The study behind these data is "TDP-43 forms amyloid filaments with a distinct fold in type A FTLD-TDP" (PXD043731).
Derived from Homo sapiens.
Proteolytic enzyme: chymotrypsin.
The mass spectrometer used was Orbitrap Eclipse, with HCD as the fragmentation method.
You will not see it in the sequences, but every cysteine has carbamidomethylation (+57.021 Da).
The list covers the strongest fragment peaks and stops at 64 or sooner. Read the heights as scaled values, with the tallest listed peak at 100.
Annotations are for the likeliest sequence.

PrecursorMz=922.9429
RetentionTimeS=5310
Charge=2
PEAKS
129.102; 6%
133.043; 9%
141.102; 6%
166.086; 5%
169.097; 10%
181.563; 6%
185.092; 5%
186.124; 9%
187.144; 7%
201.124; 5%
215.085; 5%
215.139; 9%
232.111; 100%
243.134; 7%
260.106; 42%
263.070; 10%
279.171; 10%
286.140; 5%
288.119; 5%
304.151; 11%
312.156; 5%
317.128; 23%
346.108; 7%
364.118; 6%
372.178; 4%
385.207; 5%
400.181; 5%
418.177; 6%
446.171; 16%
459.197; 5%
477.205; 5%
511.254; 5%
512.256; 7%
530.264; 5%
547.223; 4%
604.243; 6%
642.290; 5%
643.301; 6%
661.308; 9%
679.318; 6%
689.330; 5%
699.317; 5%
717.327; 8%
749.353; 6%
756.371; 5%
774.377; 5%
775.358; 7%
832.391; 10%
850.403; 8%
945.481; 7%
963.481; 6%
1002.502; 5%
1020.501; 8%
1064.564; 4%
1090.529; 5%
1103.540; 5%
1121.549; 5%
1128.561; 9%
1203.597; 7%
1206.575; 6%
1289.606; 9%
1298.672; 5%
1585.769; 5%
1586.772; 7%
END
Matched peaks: 232.111: a2, 260.106: b2, 317.128: b3, 446.171: b4, 263.070: internal M(+15.99)D, 279.171: y2, 215.139: internal TL, 133.043: a1, 1128.561: y10, 186.124: internal GK, 717.327: b7, 187.144: internal TL-CO, 775.358: b15-NH3++, 1586.772: y15 M+1, 346.108: internal M(+15.99)DT-H2O, 1203.597: b12, 418.177: a4, 604.243: b6, 364.118: internal M(+15.99)DT, 689.330: a7, 699.317: b7-H2O, 1090.529: b11, 1585.769: y15, 288.119: internal GET, 756.371: y14-NH3++, 642.290: y5, 477.205: internal TLM(+15.99)D, 1298.672: y12, 166.086: y1, 286.140: internal VGE, 1064.564: y10-CH4SO, 547.223: b5
Top hit: CVGETGLGKSTLM(+15.99)DTLF
Match probability: 0.50
Not ruled out: CVGETGIGKSTLM(+15.99)DTLF 0.50
Leucine and isoleucine cannot be told apart here.
Precursor neutral mass: 1843.871 Da